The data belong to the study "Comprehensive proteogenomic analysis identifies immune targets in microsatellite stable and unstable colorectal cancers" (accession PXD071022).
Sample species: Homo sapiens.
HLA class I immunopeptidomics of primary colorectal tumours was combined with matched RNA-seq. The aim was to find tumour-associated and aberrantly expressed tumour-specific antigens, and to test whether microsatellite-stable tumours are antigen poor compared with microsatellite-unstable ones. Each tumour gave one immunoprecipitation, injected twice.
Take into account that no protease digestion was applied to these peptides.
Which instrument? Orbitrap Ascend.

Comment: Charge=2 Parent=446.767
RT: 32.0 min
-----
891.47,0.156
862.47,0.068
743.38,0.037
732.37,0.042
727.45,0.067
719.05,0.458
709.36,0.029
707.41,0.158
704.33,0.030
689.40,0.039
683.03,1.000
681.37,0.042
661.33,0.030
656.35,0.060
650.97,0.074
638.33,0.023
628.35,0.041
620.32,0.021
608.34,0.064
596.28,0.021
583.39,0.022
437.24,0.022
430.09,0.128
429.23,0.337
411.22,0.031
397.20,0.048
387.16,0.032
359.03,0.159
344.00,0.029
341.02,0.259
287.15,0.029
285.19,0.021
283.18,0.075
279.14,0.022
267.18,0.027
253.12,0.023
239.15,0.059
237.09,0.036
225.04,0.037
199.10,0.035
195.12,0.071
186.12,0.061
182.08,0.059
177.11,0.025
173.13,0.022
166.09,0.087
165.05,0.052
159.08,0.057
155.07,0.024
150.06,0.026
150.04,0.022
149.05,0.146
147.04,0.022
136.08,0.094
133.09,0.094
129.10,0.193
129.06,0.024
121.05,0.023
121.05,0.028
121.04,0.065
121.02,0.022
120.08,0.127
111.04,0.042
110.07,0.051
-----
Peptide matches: {"GKVKVAGSF": "fairly confident"}
PTMs: none
Formula: C41H69N11O11
Calculated mass: 891.5178 Da
Share of listed intensity explained: 13%
From protein: Protein PRR14L (PRR14L, Q5THK1)
Location: 2103-2111
Measured neutral mass: 891.519 Da
What each peak is:
-----
891.47,0.156 "n/a"
862.47,0.068 "n/a"
743.38,0.037 "n/a"
732.37,0.042 "n/a"
727.45,0.067 "b8"
719.05,0.458 "n/a"
709.36,0.029 "n/a"
707.41,0.158 "y7"
704.33,0.030 "n/a"
689.40,0.039 "y7-H2O"
683.03,1.000 "n/a"
681.37,0.042 "n/a"
661.33,0.030 "n/a"
656.35,0.060 "n/a"
650.97,0.074 "n/a"
638.33,0.023 "n/a"
628.35,0.041 "n/a"
620.32,0.021 "n/a"
608.34,0.064 "y6"
596.28,0.021 "n/a"
583.39,0.022 "b6"
437.24,0.022 "n/a"
430.09,0.128 "n/a"
429.23,0.337 "n/a"
411.22,0.031 "n/a"
397.20,0.048 "n/a"
387.16,0.032 "n/a"
359.03,0.159 "n/a"
344.00,0.029 "n/a"
341.02,0.259 "n/a"
287.15,0.029 "n/a"
285.19,0.021 "b3"
283.18,0.075 "n/a"
279.14,0.022 "n/a"
267.18,0.027 "b3-H2O"
253.12,0.023 "y2"
239.15,0.059 "n/a"
237.09,0.036 "n/a"
225.04,0.037 "n/a"
199.10,0.035 "n/a"
195.12,0.071 "n/a"
186.12,0.061 "b2"
182.08,0.059 "n/a"
177.11,0.025 "n/a"
173.13,0.022 "n/a"
166.09,0.087 "y1"
165.05,0.052 "n/a"
159.08,0.057 "n/a"
155.07,0.024 "n/a"
150.06,0.026 "n/a"
150.04,0.022 "n/a"
149.05,0.146 "n/a"
147.04,0.022 "n/a"
136.08,0.094 "n/a"
133.09,0.094 "n/a"
129.10,0.193 "n/a"
129.06,0.024 "n/a"
121.05,0.023 "n/a"
121.05,0.028 "n/a"
121.04,0.065 "n/a"
121.02,0.022 "n/a"
120.08,0.127 "F immonium"
111.04,0.042 "n/a"
110.07,0.051 "n/a"
-----